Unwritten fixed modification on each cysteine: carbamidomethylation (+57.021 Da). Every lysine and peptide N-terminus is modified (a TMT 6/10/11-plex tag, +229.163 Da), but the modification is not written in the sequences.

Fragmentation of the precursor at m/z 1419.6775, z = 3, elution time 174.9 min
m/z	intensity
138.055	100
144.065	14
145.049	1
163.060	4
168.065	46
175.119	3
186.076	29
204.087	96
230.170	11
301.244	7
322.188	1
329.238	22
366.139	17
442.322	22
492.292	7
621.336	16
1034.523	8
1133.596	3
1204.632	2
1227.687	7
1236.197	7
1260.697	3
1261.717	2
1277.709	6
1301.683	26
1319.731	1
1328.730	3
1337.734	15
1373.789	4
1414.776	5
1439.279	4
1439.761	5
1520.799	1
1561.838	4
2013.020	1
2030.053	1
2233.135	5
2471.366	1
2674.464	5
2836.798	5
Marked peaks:
- 138.055: HexNAc fragment oxonium
- 144.065: HexNAc fragment oxonium
- 168.065: HexNAc-2H2O oxonium
- 175.119: y1
- 186.076: HexNAc-H2O oxonium
- 204.087: HexNAc oxonium
- 230.170: tag ion
- 301.244: a1
- 322.188: y2
- 329.238: b1
- 366.139: HexHexNAc oxonium
- 442.322: b2
- 492.292: y4
- 621.336: y5
- 1034.523: y9
- 1133.596: y10
- 1204.632: y11
- 1236.197: Y0^2
- 1301.683: y12
- 1337.734: Y1^2
- 1414.776: y13
- 1439.279: Y2^2
- 1561.838: y14
- 2030.053: y19
- 2471.366: Y0
- 2674.464: Y1
Possible identities:
- VLPN[+1784.6344]GSLFLPAVGIQDEGIFR with an M+1 precursor - very likely, 90%
PTMs: an N-glycan of composition HexNAc4Hex6 on N4
Formula: C180[13C]4H296N31[15N]O81
Calculated mass: 4255.0131 Da
Bond coverage: 12 of 20
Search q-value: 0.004
From protein: Advanced glycosylation end product-specific receptor (AGER, Q15109)
Protein positions: 78-98
Order taken from the database: P3-L7, G13-D16, G18-I19

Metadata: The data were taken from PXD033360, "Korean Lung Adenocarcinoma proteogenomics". In terms of species, the sample is from Homo sapiens. Experimental condition: material: lung tissue; clinical group: never-smoker lung adenocarcinoma without EGFR or ALK alteration; extract: tryptic peptides, high-pH reversed-phase fraction, global proteome; fraction: 12. Digest: trypsin. Run on Q Exactive, fragmented with HCD.